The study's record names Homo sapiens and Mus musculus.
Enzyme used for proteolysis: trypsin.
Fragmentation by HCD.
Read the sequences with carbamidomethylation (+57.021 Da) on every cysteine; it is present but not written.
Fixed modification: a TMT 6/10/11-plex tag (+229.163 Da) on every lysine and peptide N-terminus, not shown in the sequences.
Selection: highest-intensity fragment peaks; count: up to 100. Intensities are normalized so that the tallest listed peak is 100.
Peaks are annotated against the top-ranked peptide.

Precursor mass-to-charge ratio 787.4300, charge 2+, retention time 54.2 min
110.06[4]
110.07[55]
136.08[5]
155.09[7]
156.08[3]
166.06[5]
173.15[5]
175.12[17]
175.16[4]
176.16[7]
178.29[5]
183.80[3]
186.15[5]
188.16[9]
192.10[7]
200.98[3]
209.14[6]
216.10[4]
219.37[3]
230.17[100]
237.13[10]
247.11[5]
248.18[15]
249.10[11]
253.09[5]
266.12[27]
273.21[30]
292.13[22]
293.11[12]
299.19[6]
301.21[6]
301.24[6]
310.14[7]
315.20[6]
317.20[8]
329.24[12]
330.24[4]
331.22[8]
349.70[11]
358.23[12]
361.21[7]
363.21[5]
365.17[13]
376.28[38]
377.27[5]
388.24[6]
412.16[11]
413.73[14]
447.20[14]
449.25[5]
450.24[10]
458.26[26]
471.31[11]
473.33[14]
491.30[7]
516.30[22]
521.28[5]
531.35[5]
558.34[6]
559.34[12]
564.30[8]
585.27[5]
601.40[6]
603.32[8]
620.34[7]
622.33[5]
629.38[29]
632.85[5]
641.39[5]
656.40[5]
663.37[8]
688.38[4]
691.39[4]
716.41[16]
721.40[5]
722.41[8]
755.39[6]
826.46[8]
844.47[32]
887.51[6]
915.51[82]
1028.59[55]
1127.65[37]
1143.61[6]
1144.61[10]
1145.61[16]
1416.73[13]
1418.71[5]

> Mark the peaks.
110.07 = imm H | 136.08 = imm Y | 230.17 = tag ion | 292.13 = y2-18 | 293.11 = y2-17 | 310.14 = y2 | 388.24 = b2 | 447.20 = y3 | 516.30 = b3 | 629.38 = b4 | 688.38 = b11-17^2 | 716.41 = b5 | 826.46 = b6-18 | 844.47 = b6 | 887.51 = a7 | 915.51 = b7 | 1028.59 = b8 | 1127.65 = b9

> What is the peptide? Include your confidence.
GTQLSQAIVHQY 0.99

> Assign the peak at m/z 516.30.
The ion at m/z 516.30 is b3, corresponding to the first 3 residues (GTQ), charge 1+.

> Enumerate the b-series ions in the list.
b2, b3, b4, b5, b6, b7, b8 and b9.

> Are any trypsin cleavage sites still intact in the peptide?
Zero.